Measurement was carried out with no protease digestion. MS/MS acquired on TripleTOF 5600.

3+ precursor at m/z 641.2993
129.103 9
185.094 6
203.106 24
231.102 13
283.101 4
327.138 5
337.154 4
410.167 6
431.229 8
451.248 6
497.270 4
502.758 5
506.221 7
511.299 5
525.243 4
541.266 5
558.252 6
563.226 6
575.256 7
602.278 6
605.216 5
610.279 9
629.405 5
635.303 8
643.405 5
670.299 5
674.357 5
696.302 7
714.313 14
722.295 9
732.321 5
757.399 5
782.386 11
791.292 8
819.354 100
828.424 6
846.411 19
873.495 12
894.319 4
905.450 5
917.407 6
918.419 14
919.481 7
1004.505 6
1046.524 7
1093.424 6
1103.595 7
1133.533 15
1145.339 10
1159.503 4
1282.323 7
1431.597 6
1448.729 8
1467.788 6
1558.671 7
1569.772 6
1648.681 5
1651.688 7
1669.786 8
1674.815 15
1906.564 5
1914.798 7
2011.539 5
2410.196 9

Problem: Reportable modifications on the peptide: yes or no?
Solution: Nope.

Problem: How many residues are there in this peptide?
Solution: The peptide has 17 residues.

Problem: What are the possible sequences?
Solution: TEQDTITSKVPTDREDS
Confidence: 0.99
Alternative assignments: nothing close

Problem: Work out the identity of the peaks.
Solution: 203.106 a2 | 231.102 b2 | 410.167 y7^2 | 502.758 b9^2 | 506.221 y4 | 558.252 y10-18^2 | 575.256 b5 | 635.303 parent-18^3 | 670.299 b6-18 | 674.357 y12^2 | 714.313 internal PTDRED | 722.295 y6 | 782.386 y14^2 | 819.354 y7 | 846.411 y15^2 | 918.419 y8 | 1004.505 b9 | 1046.524 y9 | 1103.595 b10 | 1133.533 y10 | 1448.729 y13 | 1674.815 y15-17

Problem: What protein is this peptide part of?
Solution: Semaphorin-4D (SEMA4D, Q92854), residues 817 to 833.